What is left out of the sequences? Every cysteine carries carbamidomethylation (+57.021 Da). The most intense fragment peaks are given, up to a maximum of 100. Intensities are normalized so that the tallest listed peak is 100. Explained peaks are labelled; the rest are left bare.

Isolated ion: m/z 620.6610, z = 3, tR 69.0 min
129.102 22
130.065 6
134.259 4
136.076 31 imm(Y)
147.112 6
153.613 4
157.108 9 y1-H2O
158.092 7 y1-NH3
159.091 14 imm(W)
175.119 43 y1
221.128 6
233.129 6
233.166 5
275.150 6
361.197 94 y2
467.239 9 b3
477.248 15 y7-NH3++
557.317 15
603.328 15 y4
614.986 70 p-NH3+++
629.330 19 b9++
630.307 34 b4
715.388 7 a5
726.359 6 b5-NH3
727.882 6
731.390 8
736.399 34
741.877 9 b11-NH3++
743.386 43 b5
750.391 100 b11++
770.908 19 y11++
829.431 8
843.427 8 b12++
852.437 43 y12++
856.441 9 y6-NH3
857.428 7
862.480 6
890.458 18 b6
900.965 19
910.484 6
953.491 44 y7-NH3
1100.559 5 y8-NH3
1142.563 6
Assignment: RYFYLFPNRLEWR
Confidence: 99%
Next best: none
PTMs: none
Chemical formula: C91H126N24O19
Theoretical neutral mass: 1858.9631 Da
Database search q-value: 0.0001
Measured neutral mass: 1858.961 Da
Order taken from the database: P7-R9, L10-E11

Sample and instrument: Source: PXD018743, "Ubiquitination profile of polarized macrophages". The sample derives from Mus musculus. Sample conditions: material: macrophages; treatment: lipopolysaccharide; extract: K-ε-GG ubiquitin remnant peptide enrichment. Proteolysis was carried out with trypsin. Run on Q Exactive, fragmented with HCD.